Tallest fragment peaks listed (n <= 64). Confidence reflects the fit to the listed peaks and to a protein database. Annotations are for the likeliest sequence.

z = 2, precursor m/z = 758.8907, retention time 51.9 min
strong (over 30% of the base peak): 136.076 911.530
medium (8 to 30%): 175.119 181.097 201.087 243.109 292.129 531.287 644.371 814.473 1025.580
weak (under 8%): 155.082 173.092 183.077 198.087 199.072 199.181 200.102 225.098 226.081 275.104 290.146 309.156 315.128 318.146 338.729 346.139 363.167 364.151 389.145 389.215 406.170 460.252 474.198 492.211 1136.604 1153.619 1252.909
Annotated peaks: 175.119 = y1; 290.146 = y2; 389.215 = y3; 460.252 = y4; 531.287 = y5; 644.371 = y6; 814.473 = y8; 911.530 = y9; 1025.580 = y10; 1153.619 = y11; 201.087 = b2; 364.151 = b3; 492.211 = b4; 1136.604 = y11-NH3; 183.077 = b2-H2O; 346.139 = b3-H2O; 474.198 = b4-H2O; 173.092 = a2; 155.082 = int(PG); 243.109 = int(QN); 292.129 = int(YQ); 363.167 = int(AYQ); 406.170 = int(YQN); 136.076 = Y immonium
Peptide candidates:
* EAYQNPGILAAVDR	confident
Precursor error: -0.9 ppm | Matched intensity: 90% | Source protein: tRNA-dihydrouridine(20/20a) synthase (dusA, Q8X5V6) | Species: Escherichia coli

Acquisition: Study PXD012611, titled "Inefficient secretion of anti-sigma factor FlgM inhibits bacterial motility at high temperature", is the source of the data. The sample material stems from Escherichia coli. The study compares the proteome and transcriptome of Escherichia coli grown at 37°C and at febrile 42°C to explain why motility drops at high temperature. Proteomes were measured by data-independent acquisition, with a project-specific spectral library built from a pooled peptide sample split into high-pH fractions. Recorded for this sample: run type: fraction series; material: cells; pool: peptides of all growth temperatures (37°C and 42°C); extract: high pH reversed-phase peptide fraction. Digestion of the proteins employed trypsin. MS/MS acquired on Q Exactive.